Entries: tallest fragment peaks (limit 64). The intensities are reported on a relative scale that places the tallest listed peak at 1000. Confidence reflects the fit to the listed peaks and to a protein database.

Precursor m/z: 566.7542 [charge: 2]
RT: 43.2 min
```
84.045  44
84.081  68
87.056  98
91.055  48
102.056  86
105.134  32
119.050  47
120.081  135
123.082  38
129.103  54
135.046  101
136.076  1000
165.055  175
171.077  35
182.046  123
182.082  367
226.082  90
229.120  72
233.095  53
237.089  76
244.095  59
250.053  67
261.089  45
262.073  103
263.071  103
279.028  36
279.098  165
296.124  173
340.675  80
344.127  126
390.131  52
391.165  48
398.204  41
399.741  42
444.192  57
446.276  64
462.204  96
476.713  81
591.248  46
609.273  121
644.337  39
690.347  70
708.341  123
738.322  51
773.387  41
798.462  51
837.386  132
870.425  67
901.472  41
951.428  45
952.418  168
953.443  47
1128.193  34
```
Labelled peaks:
y1 182.08
y2 296.12
b2 263.07
b3 391.17
b4 462.20
b5 609.27
b6 708.34
b7 837.39
b8 951.43
y2-NH3 279.10
b4-CH4SO 398.20
b4-H2O 444.19
b7-CH4SO 773.39
internal EN-H2O 226.08
internal VE 229.12
internal EN 244.10
internal KAFV 446.28
imm E-H2O 84.05
imm K-NH3 84.08
imm N 87.06
imm E 102.06
imm F 120.08
imm Y 136.08
Sequence: DM[Oxidation]KAFVENY 0.99
Precursor error: +2.8 ppm
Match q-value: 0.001
Source protein: Vacuolar protein sorting-associated protein 45 (VPS45, Q9NRW7)
Residues: 310-318
Protein's organism: Homo sapiens
Measured neutral mass: 1131.494 Da
Residues whose order the peaks leave open: D1-M2

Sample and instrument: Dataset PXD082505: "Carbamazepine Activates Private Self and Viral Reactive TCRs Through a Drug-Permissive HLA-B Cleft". The analysed material came from Homo sapiens. Experimental condition: strain: 721.221 B-lymphoblastoid cell line (monoallelic HLA); material: cells; genotype: HLA-B*15:02; treatment: no drug; extract: HLA class I-bound peptides (W6/32 immunoprecipitation, acid elution). The spectra come from peptides that were not subjected to protease digestion. Data were collected with HCD fragmentation on Orbitrap Fusion.